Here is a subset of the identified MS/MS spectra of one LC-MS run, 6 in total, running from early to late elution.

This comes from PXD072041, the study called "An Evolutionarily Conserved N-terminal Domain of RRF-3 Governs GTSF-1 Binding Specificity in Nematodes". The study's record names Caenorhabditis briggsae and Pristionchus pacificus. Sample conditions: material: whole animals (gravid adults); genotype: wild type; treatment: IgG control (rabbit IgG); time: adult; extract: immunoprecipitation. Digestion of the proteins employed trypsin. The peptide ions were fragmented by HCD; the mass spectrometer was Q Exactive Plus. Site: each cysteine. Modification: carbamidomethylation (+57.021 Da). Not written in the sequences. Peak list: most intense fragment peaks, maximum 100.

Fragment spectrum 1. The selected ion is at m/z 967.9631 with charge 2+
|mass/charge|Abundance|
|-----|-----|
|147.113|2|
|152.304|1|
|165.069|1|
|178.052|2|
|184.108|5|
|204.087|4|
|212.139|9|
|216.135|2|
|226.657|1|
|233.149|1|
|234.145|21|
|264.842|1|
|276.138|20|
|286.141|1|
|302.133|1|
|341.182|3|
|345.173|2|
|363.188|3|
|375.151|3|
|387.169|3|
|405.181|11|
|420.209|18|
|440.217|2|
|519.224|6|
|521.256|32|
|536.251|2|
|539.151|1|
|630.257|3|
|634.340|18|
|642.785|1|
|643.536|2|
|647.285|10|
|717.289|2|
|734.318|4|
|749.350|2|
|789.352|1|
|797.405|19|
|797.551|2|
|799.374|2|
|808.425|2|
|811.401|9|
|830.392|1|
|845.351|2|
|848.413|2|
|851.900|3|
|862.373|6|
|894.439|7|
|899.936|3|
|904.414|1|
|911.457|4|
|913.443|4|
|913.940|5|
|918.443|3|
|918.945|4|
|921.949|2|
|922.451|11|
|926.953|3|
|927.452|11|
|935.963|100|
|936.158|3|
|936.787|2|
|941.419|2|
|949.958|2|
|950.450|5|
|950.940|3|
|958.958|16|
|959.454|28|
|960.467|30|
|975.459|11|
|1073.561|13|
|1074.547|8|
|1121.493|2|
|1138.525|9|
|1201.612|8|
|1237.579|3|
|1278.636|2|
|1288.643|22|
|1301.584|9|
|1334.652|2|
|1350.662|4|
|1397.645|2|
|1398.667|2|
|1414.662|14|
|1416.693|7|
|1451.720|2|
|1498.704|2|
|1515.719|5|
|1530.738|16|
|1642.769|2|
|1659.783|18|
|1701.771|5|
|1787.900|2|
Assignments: y1 = 147.113; y2 = 234.145; y3 = 363.188; y4 = 420.209; y5 = 521.256; y6 = 634.340; y7 = 797.405; y8 = 960.467; y9 = 1073.561; y10 = 1201.612; y11 = 1288.643; y12 = 1416.693; y13 = 1530.738; y14 = 1659.783; y14++ = 830.392; y15 = 1787.900; y15++ = 894.439; b2 = 276.138; b3 = 405.181; b4 = 519.224; b5 = 647.285; b6 = 734.318; b7 = 862.373; b8 = 975.459; b9 = 1138.525; b10 = 1301.584; b11 = 1414.662; b12 = 1515.719; b14 = 1701.771; y2-H2O = 216.135; y3-H2O = 345.173; y14-NH3 = 1642.769; b2-CH4SO = 212.139; b3-CH4SO = 341.182; b3-H2O = 387.169; b5-NH3 = 630.257; b6-NH3 = 717.289; b7-NH3 = 845.351; b8-CH4SO = 911.457; b9-NH3 = 1121.493; b10-CH4SO = 1237.579; b10-NH3++ = 642.785; b11-CH4SO = 1350.662; b11-NH3 = 1397.645; b12-CH4SO = 1451.720; b12-NH3 = 1498.704; b12-H2O++ = 749.350; p-CH4SO++ = 935.963; p-H2O++ = 958.958; p-NH3++ = 959.454; internal TGES = 375.151; internal IYY = 440.217
Peptide call: M[+15.9949]KENQSQIYYITGESK - 0.99
Modified residues: oxidation on M1 | Formula: C83H131N21O30S | Error: +1.3 ppm | Intensity explained: 82% | Neutral mass: 1933.912 Da | Order not fixed by the main ion series: none

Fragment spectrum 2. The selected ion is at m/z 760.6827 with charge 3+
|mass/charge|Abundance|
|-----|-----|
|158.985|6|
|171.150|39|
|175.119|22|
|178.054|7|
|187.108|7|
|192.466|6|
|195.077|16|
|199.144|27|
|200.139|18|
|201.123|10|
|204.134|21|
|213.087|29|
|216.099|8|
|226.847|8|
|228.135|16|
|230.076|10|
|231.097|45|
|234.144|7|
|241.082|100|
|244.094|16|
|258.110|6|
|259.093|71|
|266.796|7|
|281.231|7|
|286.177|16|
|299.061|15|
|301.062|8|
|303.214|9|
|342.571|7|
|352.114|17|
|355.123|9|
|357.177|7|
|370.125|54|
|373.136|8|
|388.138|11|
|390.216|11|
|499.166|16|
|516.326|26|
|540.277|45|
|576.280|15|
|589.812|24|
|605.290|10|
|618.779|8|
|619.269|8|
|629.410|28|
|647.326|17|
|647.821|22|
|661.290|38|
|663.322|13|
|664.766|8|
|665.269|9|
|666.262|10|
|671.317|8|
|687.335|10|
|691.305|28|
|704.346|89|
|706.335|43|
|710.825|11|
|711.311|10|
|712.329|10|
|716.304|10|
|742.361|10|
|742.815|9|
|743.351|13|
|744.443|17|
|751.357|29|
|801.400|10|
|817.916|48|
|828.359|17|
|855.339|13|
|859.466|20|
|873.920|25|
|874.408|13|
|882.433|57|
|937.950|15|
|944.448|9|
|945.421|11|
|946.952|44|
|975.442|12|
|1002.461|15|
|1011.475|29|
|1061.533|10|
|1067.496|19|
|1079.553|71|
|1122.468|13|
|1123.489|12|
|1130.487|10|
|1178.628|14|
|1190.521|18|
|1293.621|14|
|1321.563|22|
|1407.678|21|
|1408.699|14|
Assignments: y2 = 303.214; y5 = 516.326; y6 = 629.410; y7 = 744.443; y8 = 859.466; y10 = 1079.553; y10++ = 540.277; y11 = 1178.628; y11++ = 589.812; y12++ = 647.326; y13 = 1407.678; y13++ = 704.346; y15++ = 817.916; y16++ = 882.433; y17++ = 946.952; y18++ = 1011.475; b2 = 259.093; b3 = 388.138; y10-H2O = 1061.533; y16-NH3++ = 873.920; y17-H2O++ = 937.950; y18-H2O++ = 1002.461; y19-NH3++ = 1067.496; b2-H2O = 241.082; b3-H2O = 370.125; b4-H2O = 499.166; b7-H2O = 855.339; a2 = 231.097; internal NI-CO = 200.139; internal EN-CO = 216.099; internal NI = 228.135; internal ND = 230.076; internal EN = 244.094; internal EEN-H2O = 355.123; internal ENI = 357.177; internal EEN = 373.136
Peptide call: EEEEENINDVGYDDIGGVRK - 0.99
Modified residues: none | Formula: C94H146N26O40 | Error: +3.2 ppm | Intensity explained: 56% | Neutral mass: 2279.026 Da | Order not fixed by the main ion series: N6-I7, G11-Y12, G16-V18, R19-K20

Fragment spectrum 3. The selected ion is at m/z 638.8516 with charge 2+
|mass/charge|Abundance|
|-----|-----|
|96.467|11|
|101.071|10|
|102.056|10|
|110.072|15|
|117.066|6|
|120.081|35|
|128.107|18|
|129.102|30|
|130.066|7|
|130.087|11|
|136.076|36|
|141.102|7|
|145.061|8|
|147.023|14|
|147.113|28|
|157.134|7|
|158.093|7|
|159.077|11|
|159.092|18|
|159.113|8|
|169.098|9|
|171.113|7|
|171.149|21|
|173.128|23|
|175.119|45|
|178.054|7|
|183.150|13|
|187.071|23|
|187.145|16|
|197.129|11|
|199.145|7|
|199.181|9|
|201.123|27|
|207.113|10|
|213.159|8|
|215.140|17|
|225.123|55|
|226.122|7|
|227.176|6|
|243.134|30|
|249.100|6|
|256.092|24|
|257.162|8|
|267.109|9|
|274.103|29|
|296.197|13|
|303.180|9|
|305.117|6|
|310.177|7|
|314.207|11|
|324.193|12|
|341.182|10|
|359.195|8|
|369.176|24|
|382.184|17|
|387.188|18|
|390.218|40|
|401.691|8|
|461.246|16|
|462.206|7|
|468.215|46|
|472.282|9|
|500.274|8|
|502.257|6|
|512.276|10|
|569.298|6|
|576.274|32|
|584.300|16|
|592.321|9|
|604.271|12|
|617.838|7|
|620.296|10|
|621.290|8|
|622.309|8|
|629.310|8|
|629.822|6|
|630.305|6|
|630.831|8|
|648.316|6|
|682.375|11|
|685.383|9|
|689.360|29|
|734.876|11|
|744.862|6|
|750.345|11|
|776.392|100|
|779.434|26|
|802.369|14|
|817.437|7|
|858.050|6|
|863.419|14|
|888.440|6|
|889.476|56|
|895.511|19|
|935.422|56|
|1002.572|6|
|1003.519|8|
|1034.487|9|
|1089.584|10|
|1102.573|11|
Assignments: y1 = 175.119; y5 = 685.383; y7 = 895.511; b3 = 382.184; b5 = 592.321; b6 = 689.360; b7 = 817.437; b8 = 1003.519; b8++ = 502.257; b9 = 1102.573; y1-NH3 = 158.093; y2-NH3 = 257.162; b4-NH3 = 462.206; imm. Q = 101.071; imm. W = 159.092
Peptide call: [-17.0265]-QNRPLPQWVR - 0.90
Modified residues: cyclisation to pyroglutamate on the N-terminus | Formula: C58H89N19O14 | Error: +3.9 ppm | Intensity explained: 13% | Neutral mass: 1275.689 Da | Order not fixed by the main ion series: Q1-R3, P4-L5

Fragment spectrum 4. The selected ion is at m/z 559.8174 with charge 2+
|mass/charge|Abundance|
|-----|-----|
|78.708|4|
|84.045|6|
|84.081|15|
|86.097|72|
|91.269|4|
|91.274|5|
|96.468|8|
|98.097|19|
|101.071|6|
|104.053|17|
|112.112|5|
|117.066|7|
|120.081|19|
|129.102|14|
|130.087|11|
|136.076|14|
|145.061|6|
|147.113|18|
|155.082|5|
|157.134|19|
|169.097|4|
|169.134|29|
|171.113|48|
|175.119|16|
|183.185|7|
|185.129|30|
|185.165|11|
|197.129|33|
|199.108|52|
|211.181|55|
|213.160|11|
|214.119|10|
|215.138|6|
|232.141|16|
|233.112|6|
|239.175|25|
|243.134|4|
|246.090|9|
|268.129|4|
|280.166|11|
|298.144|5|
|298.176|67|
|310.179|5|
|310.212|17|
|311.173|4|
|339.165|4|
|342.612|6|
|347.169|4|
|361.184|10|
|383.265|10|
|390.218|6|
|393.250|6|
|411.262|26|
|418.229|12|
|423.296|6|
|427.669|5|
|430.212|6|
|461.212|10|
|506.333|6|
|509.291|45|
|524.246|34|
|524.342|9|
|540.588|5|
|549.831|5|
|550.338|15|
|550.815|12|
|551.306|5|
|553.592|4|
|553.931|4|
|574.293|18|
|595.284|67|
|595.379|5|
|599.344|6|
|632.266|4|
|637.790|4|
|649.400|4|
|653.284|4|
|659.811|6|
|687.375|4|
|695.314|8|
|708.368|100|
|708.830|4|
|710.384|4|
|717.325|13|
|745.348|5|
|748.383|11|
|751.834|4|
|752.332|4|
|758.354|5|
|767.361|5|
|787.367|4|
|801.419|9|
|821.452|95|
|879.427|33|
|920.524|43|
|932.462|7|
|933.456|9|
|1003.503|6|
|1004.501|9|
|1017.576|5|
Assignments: y1 = 175.119; y3 = 361.184; y4 = 524.246; y5 = 595.284; y5++ = 298.144; y6 = 708.368; y7 = 821.452; y8 = 920.524; y9 = 1017.576; y9++ = 509.291; b2 = 199.108; b3 = 298.176; b4 = 411.262; b5 = 524.342; b6 = 595.379; b3-H2O = 280.166; b4-H2O = 393.250; b5-H2O = 506.333; a2 = 171.113; a4 = 383.265; p-H2O++ = 550.815; p-NH3++ = 551.306; internal LA-CO = 157.134; internal PV-CO = 169.134; internal LA = 185.129; internal VL-CO = 185.165; internal PV = 197.129; internal VL = 213.160; internal PVL = 310.212; internal PVLL = 423.296; imm. E-H2O = 84.045; imm. L/I = 86.097; imm. Y = 136.076
Peptide call: TPVLLAYGER - 0.99
Modified residues: none | Formula: C51H83N13O15 | Error: +6.3 ppm | Intensity explained: 61% | Neutral mass: 1117.620 Da | Order not fixed by the main ion series: G8-E9

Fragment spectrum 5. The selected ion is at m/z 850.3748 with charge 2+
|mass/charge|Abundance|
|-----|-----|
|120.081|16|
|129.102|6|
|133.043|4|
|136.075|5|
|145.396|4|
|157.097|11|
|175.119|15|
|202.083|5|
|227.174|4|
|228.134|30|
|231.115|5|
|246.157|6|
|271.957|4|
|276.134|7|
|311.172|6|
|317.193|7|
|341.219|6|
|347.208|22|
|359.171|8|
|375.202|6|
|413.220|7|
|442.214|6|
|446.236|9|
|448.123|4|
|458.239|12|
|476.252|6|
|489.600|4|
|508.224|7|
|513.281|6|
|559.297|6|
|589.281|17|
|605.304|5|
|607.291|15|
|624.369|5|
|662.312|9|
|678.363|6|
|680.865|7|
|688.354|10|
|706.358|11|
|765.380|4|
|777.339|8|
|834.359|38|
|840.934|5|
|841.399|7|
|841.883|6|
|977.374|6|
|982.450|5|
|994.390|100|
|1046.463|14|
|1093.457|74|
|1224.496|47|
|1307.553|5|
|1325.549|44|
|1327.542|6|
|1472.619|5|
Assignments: y1 = 175.119; y2 = 246.157; y3 = 317.193; y4 = 446.236; y6 = 662.312; y7 = 777.339; y8 = 834.359; y9 = 994.390; y10 = 1093.457; y11 = 1224.496; y12 = 1325.549; y13 = 1472.619; b2 = 157.097; b3 = 228.134; b4 = 375.202; b5 = 476.252; b6 = 607.291; b7 = 706.358; b5-H2O = 458.239; b6-H2O = 589.281; b7-H2O = 688.354; a2 = 129.102; a4 = 347.208; a7 = 678.363; internal MV = 231.115; internal GAF = 276.134; imm. F = 120.081; imm. C(cam) = 133.043
Peptide call: VGAFTMVCGDTDEAAR - 0.99
Modified residues: only the fixed ones | Formula: C69H110N20O26S2 | Error: +0.5 ppm | Intensity explained: 78% | Neutral mass: 1698.735 Da | Order not fixed by the main ion series: V1-G2, T11-D12

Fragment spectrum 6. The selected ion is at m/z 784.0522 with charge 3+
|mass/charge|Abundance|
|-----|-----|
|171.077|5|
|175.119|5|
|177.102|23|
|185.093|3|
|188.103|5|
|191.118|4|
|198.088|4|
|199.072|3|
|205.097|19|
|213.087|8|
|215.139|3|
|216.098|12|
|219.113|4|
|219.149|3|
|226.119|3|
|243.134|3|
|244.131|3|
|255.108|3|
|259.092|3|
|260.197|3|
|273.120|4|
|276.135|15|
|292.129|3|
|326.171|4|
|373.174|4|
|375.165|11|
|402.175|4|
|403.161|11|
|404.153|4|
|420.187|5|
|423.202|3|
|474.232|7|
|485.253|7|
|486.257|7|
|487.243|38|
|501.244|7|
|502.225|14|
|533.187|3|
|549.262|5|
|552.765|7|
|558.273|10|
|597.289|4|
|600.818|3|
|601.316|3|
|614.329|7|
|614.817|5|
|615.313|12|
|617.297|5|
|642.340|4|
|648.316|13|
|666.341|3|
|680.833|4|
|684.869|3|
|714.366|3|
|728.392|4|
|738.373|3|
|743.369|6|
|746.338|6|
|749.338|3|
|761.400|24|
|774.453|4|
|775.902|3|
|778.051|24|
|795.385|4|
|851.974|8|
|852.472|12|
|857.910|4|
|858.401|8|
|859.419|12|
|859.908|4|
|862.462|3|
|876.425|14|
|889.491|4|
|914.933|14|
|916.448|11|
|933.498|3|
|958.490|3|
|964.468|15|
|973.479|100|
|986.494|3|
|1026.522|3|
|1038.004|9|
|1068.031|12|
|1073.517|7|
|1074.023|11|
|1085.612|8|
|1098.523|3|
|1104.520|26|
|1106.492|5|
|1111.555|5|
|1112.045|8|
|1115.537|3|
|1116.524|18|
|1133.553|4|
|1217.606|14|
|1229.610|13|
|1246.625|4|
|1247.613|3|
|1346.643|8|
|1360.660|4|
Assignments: y1 = 175.119; y3 = 485.253; y4 = 648.316; y5 = 761.400; y7 = 973.479; y7++ = 487.243; y8 = 1104.520; y8++ = 552.765; y9 = 1217.606; y10 = 1346.643; y13++ = 859.908; y14++ = 916.448; y17++ = 1068.031; y18++ = 1111.555; b2 = 216.098; b3 = 273.120; b4 = 420.187; b10 = 1133.553; b11 = 1246.625; b14++ = 795.385; b2-H2O = 198.088; b2-NH3 = 199.072; b3-H2O = 255.108; b4-H2O = 402.175; b4-NH3 = 403.161; b5-H2O = 501.244; b5-NH3 = 502.225; b6-H2O = 614.329; b6-NH3 = 615.313; b7-H2O = 743.369; b8-H2O = 858.401; b9-H2O = 986.494; b10-H2O = 1115.537; b10-NH3 = 1116.524; b10-H2O++ = 558.273; b11-NH3 = 1229.610; b11-H2O++ = 614.817; b12-NH3 = 1360.660; b12-NH3++ = 680.833; a2 = 188.103; p-H2O+++ = 778.051; internal GF-CO = 177.102; internal PD-CO = 185.093; internal GF = 205.097; internal PD = 213.087; internal LE-CO = 215.139; internal LE = 243.134; internal DK = 244.131; internal SGF = 292.129; internal PDL = 326.171; internal EDK = 373.174; internal LEDK = 486.257
Peptide call: QSGFVLEDKEIMPDLYFYR - 0.99
Modified residues: none | Formula: C109H160N24O32S | Error: -0.1 ppm | Intensity explained: 67% | Neutral mass: 2349.135 Da | Order not fixed by the main ion series: E7-K9, P13-D14, F17-Y18